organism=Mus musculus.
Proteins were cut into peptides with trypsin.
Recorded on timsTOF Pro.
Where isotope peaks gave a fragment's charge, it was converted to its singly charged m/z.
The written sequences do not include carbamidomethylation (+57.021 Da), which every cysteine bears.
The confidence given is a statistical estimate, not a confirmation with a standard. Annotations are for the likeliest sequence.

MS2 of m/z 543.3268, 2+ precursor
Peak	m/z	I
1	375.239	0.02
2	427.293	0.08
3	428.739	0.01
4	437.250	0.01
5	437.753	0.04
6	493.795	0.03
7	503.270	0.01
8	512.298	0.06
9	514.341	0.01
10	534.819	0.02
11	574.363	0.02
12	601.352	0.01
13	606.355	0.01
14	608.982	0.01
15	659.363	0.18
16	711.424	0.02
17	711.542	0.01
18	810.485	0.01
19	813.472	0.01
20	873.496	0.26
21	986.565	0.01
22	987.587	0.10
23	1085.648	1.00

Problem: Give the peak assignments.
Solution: {"375.239": "y3", "512.298": "y4", "659.363": "y5", "873.496": "y6", "437.250": "y6++", "986.565": "y7", "493.795": "y7++", "427.293": "b3", "574.363": "b4", "711.424": "b5", "428.739": "y6-NH3++", "534.819": "prec-NH3++", "1085.648": "prec"}

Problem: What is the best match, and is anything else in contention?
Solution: VLK[hydroxyisobutyryl]FHTVR (highly likely, 90%)